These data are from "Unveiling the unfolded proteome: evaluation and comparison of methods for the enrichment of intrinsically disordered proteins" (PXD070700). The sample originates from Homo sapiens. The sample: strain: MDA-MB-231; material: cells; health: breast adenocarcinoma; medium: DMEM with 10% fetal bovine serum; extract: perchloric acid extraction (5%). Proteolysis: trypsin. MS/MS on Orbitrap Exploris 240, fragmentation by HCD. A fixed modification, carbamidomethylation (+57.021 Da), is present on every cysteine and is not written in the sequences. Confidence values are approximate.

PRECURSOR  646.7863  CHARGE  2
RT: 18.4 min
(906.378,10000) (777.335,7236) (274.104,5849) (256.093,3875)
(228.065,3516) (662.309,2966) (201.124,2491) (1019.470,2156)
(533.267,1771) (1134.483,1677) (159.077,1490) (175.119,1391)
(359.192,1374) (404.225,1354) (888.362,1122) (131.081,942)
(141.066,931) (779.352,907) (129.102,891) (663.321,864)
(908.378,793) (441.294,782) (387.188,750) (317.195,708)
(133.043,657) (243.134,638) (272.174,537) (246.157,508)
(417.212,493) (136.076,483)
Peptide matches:
  ASDLEDEESAAR | confident, 99%
Modifications: none | Chemical formula: C50H81N15O25 | Precursor mass error: +4.1 ppm | Intensity explained: 79% | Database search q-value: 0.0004 | Protein: Zinc finger CCCH domain-containing protein 18 (ZC3H18, Q86VM9) | Protein's organism: Homo sapiens | Precursor neutral mass: 1291.558 Da | Order taken from the database: A1-S2
Identified fragments: 906.378 -> y8 | 777.335 -> y7 | 274.104 -> b3 | 256.093 -> b3-18 | 662.309 -> y6 | 1019.470 -> y9 | 533.267 -> y5 | 1134.483 -> y10 | 159.077 -> b2 | 175.119 -> y1 | 359.192 -> a4 | 404.225 -> y4 | 888.362 -> y8-18 | 131.081 -> a2 | 141.066 -> b2-18 | 387.188 -> b4 | 317.195 -> y3 | 243.134 -> internal LE | 246.157 -> y2